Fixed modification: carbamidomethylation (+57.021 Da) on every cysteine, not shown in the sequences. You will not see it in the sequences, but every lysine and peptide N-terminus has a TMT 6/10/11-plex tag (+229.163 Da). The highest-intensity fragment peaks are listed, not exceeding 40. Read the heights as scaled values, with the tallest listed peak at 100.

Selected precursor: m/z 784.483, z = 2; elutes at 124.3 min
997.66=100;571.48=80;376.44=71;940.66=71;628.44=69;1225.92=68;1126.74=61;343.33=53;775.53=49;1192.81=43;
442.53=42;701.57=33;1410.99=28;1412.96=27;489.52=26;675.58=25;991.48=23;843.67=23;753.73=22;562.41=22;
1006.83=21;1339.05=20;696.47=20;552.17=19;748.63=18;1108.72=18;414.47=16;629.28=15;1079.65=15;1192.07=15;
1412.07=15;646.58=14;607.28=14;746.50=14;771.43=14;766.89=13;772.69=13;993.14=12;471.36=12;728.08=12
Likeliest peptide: LVEGPPALWK
Probability: 99%
Mods: only the fixed ones
Molecular formula: C70[13C]8H124N14[15N]2O17
Share of listed intensity explained: 69%
Backbone bonds with an ion: 9 of 9
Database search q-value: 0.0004
Species: Mus musculus
Measured neutral mass: 1566.951 Da
Residues whose order the peaks leave open: none
Fragment assignments: y7 (997.66) | b3 (571.48) | y1 (376.44) | y6 (940.66) | b4 (628.44) | y9 (1225.92) | y8 (1126.74) | b1 (343.33) | p-H2O^2+ (775.53) | b9 (1192.81) | b2 (442.53) | y3 (675.58) | y5 (843.67) | y2 (562.41) | b8 (1006.83) | y8-H2O (1108.72) | a2 (414.47) | b4 iso1 (629.28) | y4 (746.50)

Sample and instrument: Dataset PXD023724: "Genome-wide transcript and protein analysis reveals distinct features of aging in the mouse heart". The sample comes from Mus musculus. Recorded for this sample: strain: Diversity Outbred; material: heart; mixed in run: 10 mice of ages 6, 12 and 18 months, both sexes. Digestion protease: trypsin. MS instrument: Orbitrap Fusion | fragmentation: CID. The fragment scans are low resolution (about ±0.5 m/z).